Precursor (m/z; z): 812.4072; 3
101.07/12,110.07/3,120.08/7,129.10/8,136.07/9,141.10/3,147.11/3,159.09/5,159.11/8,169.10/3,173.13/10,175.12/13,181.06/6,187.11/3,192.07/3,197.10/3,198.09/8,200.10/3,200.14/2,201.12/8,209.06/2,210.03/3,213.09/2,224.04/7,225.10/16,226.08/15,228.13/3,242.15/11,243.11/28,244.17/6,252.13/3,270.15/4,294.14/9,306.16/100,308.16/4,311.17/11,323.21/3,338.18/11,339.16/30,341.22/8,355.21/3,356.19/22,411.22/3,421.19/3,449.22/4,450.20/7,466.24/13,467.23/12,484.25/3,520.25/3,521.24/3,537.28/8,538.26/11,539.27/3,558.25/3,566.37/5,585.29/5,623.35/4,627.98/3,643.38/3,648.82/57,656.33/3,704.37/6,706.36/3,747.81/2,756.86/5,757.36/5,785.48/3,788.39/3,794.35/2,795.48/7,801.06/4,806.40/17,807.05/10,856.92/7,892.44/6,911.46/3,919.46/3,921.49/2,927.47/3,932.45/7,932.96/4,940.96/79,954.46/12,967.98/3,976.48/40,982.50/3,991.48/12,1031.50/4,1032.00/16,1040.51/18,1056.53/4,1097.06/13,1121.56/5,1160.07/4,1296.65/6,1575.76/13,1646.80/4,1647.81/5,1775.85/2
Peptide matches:
#1 QNLQAPATVTDWRPWLHDMR (99%)
Mods: none
Chemical formula: C108H163N33O30S
Theoretical neutral mass: 2434.1964 Da
Precursor error: +1.4 ppm
Cleavages seen: 14 of 19
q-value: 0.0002
Precursor neutral mass: 2434.200 Da
Peak labels: 175.12 (y1) | 306.16 (y2) | 421.19 (y3) | 558.25 (y4) | 954.46 (y7) | 1296.65 (y9) | 648.82 (y9++) | 756.86 (y11++) | 806.40 (y12++) | 856.92 (y13++) | 892.44 (y14++) | 940.96 (y15++) | 976.48 (y16++) | 1040.51 (y17++) | 1097.06 (y18++) | 243.11 (b2) | 356.19 (b3) | 484.25 (b4) | 932.45 (y15-NH3++) | 967.98 (y16-NH3++) | 1031.50 (y17-H2O++) | 1032.00 (y17-NH3++) | 225.10 (b2-H2O) | 226.08 (b2-NH3) | 338.18 (b3-H2O) | 339.16 (b3-NH3) | 466.24 (b4-H2O) | 467.23 (b4-NH3) | 537.28 (b5-H2O) | 538.26 (b5-NH3) | 706.36 (b7-NH3) | 1121.56 (b11-H2O) | 1056.53 (b18-H2O++) | 101.07 (a1) | 141.10 (internal-AP-CO) | 169.10 (internal-AP) | 173.13 (internal-TV-CO) | 200.10 (internal-QA) | 200.14 (internal-NL-CO) | 201.12 (internal-TV) | 228.13 (internal-NL) | 242.15 (internal-LQ) | 252.13 (internal-PAT-H2O) | 270.15 (internal-PAT) | 585.29 (internal-PATVTD) | 110.07 (immonium H) | 159.09 (immonium W) | 757.36 (y11++ M+1)

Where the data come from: Digestion enzyme: trypsin. The measurements were made on Q Exactive HF.